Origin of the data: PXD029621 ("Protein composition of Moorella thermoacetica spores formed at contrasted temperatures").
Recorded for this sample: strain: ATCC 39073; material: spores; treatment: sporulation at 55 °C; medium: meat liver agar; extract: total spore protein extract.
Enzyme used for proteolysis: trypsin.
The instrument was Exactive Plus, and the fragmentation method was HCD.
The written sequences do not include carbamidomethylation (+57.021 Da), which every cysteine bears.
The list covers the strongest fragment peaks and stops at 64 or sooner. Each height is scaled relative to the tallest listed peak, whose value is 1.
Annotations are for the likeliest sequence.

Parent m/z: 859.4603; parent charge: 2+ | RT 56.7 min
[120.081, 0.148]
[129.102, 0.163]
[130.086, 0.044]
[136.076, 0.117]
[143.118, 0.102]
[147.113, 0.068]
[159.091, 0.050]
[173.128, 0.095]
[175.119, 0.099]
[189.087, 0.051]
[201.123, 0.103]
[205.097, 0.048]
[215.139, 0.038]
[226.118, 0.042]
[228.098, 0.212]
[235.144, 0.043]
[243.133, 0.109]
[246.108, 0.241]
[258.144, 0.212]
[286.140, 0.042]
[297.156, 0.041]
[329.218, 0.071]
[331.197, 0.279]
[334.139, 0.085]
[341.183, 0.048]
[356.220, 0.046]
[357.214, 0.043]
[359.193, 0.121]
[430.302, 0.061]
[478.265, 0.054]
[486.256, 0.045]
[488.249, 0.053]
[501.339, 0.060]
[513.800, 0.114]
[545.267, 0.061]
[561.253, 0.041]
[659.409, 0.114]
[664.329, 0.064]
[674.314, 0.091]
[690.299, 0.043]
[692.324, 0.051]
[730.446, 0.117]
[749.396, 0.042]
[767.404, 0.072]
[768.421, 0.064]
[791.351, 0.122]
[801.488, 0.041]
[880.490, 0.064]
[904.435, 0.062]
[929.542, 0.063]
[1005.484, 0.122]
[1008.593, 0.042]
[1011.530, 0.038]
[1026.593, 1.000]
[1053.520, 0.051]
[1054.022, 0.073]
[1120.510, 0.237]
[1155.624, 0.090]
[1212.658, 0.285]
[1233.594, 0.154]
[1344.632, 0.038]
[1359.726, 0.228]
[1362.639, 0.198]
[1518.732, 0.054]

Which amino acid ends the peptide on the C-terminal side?
Lysine, i.e. K.

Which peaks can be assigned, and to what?
y1 147.113, y4 430.302, y5 501.339, y7 659.409, y8 730.446, y9 801.488, y11 929.542, y12 1026.593, y12^2+ 513.800, y14 1212.658, y15 1359.726, b2 189.087, b3 246.108, b4 359.193, b7 692.324, y1-H2O 129.102, y1-NH3 130.086, b3-H2O 228.098, b4-H2O 341.183, b5-H2O 488.249, b6-H2O 545.267, b7-H2O 674.314, a4 331.197, a7 664.329, int(FG) 205.097, int(PAG) 226.118, int(PAGA) 297.156, int(FGE) 334.139, Imm-F 120.081

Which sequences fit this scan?
TSGIFGEPAGAAGTAGLIK
Match confidence: 99%
Also possible: none in contention
Probably co-isolated: SLGVEIDTLTEEQER [z=2] - y1 175.119, b2 201.123, b3 258.144, b4 357.214, b5 486.256, y6 791.351, y7 904.435, y8 1005.484, y9 1120.510, y10 1233.594, y11 1362.639, y13 1518.732